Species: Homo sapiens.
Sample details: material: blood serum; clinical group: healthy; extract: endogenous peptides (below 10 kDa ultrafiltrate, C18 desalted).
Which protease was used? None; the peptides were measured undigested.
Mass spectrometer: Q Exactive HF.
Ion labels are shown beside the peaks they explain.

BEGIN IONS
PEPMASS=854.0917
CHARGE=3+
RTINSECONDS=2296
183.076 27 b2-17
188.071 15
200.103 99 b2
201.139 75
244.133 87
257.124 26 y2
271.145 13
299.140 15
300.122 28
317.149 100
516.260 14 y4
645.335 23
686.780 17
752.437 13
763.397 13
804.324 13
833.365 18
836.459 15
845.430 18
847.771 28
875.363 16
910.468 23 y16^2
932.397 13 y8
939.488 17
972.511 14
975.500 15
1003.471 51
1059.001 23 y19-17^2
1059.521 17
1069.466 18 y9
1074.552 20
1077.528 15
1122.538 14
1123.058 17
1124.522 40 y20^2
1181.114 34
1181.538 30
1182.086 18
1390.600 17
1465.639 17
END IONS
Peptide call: AQINQGESITHALKHVSDDMKTH
Posterior probability: 90%
PTMs: none | Elemental formula: C107H174N34O37S | Precursor error: +1.3 ppm | Backbone bonds with an ion: 7 of 22 | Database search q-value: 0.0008